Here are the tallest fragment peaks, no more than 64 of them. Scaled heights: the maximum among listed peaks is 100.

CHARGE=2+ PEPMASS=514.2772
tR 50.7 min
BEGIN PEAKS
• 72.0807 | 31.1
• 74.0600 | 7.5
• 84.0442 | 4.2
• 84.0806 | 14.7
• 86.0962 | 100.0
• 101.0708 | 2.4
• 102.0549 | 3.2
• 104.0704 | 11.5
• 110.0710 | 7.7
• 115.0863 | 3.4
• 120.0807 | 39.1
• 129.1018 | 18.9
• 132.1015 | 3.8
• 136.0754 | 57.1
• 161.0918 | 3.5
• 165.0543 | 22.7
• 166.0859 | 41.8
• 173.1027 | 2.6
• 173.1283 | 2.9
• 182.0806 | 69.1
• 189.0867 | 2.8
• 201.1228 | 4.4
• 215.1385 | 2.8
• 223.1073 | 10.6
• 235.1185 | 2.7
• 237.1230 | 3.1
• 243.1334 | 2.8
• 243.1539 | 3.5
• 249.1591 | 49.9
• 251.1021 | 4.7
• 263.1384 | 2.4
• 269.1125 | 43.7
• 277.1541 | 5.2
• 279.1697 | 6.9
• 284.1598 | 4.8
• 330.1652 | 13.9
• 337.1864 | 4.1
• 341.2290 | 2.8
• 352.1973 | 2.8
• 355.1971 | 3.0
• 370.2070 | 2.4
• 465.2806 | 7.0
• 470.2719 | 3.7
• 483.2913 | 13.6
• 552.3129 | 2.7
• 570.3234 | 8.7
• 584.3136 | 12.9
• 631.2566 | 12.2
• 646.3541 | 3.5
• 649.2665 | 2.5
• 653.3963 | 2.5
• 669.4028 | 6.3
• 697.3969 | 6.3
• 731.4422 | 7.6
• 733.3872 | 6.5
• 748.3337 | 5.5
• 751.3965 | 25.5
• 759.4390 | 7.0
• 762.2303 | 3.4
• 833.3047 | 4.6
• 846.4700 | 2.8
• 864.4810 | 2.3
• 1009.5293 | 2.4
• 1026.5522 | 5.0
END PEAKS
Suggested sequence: YIKGPSLSY
Conf.: very strong
Competing matches: none
Bond coverage: 5 of 8
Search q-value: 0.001
Species: Homo sapiens
Fragment assignments:
86.0962,imm. L/I
182.0806,y1
136.0754,imm. Y
249.1591,a2
269.1125,y2
751.3965,y7
84.0806,imm. K-NH3
731.4422,a7
759.4390,b7
733.3872,y7-H2O
277.1541,b2
251.1021,y2-H2O
201.1228,int(SL)
646.3541,b6
355.1971,int(GPSL)
173.1283,int(SL-CO)
846.4700,b8
370.2070,int(KGPS)
864.4810,y8

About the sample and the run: The study covers Homo sapiens and Human immunodeficiency virus 1. No protease was added before measurement. Acquisition instrument: Q Exactive HF.